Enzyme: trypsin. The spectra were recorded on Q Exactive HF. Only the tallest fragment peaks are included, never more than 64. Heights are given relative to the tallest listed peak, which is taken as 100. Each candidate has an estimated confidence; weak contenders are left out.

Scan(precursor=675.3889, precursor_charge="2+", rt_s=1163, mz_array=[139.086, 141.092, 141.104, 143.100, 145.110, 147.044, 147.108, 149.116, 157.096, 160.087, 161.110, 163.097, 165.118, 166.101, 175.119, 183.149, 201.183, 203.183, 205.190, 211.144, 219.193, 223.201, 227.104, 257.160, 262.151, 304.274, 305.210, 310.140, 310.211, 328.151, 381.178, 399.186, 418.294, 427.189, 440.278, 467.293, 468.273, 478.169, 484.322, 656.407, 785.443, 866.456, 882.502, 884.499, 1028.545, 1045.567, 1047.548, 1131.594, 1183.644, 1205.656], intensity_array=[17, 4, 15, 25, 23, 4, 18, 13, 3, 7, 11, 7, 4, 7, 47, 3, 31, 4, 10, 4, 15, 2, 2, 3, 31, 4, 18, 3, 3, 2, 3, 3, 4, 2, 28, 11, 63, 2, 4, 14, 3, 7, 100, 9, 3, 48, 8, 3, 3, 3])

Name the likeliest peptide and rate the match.
[iTRAQ8plex]-YPETAPIVR
Estimated confidence: 99%

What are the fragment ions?
175.12	y1
484.32	y4
656.41	y6
785.44	y7
882.50	y8
468.27	b1
866.46	b5
257.16	y2-NH3
467.29	y4-NH3
440.28	a1
183.15	PI-CO internal
211.14	PI internal
227.10	PE internal
310.14	PET-H2O internal
310.21	PIV internal
328.15	PET internal
399.19	PETA internal
305.21	tag ion

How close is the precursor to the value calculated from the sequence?
The error is -1.9 ppm relative to the theoretical m/z of 675.3902.

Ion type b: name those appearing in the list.
b1 and b5.

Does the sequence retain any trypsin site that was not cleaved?
None were missed.

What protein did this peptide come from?
Ubiquitin-conjugating enzyme E2 variant 2 (A0A3Q1FYY5), residues 73 to 81.